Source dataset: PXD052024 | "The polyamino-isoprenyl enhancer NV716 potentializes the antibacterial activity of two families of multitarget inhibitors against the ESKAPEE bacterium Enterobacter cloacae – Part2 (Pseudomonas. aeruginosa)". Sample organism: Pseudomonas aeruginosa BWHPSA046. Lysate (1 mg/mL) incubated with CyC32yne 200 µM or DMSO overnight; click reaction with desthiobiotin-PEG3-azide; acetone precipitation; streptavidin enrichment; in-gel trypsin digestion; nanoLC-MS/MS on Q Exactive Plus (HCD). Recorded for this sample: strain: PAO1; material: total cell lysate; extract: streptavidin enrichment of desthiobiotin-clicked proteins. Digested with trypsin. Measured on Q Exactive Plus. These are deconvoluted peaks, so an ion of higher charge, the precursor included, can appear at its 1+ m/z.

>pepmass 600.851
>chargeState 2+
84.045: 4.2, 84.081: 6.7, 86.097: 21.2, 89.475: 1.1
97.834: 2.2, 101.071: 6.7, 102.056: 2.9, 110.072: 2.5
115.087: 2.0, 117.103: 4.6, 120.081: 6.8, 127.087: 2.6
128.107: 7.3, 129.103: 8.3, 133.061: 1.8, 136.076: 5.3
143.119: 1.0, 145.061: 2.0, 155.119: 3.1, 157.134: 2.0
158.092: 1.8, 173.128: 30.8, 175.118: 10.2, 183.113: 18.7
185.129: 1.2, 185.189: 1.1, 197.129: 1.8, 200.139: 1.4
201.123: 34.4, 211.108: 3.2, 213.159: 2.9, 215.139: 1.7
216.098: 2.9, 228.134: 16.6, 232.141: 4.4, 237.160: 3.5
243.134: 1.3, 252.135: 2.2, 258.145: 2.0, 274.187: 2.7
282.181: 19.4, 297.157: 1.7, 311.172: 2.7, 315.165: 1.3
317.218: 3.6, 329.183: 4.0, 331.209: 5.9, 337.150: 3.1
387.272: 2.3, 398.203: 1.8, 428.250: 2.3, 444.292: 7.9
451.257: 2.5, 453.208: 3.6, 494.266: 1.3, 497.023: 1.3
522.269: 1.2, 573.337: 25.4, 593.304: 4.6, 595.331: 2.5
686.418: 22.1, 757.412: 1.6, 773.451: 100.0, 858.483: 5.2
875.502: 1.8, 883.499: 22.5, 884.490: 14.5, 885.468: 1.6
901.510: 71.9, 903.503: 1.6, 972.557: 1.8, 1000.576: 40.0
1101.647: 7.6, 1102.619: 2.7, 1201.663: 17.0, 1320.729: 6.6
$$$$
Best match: VTVQSLE(+57.02)IVR
Conf.: toss-up, 50%
Labelled peaks:
y1 175.118
y2 274.187
y3 387.272
y4 573.337
y5 686.418
y6 773.451
y7 901.510
y7^2+ 451.257
y8 1000.576
b2 201.123
b4 428.250
y1-NH3 158.092
y7-H2O 883.499
y7-NH3 884.490
b2-H2O 183.113
b3-H2O 282.181
a2 173.128
int VQ-CO 200.139
int IV 213.159
int QS 216.098
int VQ 228.134
int VQS-H2O 297.157
int TVQ-H2O 311.172
int VQS 315.165
int TVQ 329.183
Q-NH3 immonium 84.045
L/I immonium 86.097
Q immonium 101.071